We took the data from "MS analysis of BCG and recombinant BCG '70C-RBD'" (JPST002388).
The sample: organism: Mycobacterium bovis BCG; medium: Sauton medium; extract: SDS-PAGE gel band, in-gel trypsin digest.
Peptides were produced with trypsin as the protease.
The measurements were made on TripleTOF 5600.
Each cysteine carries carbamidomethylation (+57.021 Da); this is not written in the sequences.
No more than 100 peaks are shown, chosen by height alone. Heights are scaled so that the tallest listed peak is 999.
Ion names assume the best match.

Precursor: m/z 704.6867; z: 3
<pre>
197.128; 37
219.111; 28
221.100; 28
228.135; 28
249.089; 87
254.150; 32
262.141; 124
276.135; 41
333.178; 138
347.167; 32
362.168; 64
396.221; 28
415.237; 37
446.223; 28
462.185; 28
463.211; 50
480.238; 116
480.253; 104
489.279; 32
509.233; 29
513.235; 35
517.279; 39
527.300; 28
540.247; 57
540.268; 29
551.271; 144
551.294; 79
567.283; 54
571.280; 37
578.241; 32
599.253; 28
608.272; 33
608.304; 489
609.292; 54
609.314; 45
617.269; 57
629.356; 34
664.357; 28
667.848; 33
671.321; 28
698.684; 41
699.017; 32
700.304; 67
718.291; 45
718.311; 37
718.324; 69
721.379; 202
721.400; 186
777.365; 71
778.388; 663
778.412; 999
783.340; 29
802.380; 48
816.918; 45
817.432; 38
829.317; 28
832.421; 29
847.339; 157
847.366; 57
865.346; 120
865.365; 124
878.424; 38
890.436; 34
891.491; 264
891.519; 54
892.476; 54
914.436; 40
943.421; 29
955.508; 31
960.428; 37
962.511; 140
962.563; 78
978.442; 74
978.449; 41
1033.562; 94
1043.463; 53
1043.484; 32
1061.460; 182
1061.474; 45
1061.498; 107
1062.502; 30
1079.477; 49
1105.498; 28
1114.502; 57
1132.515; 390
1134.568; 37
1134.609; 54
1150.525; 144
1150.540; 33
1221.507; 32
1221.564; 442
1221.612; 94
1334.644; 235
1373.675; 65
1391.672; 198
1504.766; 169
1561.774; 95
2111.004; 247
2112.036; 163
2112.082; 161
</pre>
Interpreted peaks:
y8	778.41
y6	608.30
b12	1221.56
b11-18	1132.52
y9	891.49
b13	1334.64
y7	721.38
b14	1391.67
b15	1504.77
p	2112.04
b8-18	847.34
y5	551.27
b11	1150.53
y10	962.51
y3	333.18
y2	262.14
b8	865.37
y4	480.24
b16	1561.77
y11	1033.56
b2	249.09
b9	978.44
b14-18	1373.68
b3	362.17
b6-18	617.27
y12	1134.61
b4	463.21
b10	1079.48
b10-18	1061.47
y6 M+1	609.31
y17-17(2+)	816.92
p-18(3+)	698.68
y5(2+)	276.14
b9-64	914.44
y11(2+)	517.28
y17-17(2+) M+1	817.43
b9-18	960.43
b7-18	718.31
int. GAFA	347.17
b5	578.24
p-18(3+) M+1	699.02
a2	221.10
int. AF	219.11
int. GIG	228.14
First choice: M[+15.9949]TLTDGTELTAALGIGAFADK - 99%
Molecular formula: C91H150N22O33S
Calculated mass: 2111.0456 Da
Error: -3.5 ppm
Backbone bonds with an ion: 16 of 20
Neutral mass: 2111.038 Da
Stretches of unproven order: M1-T2, G6-E8, D20-K21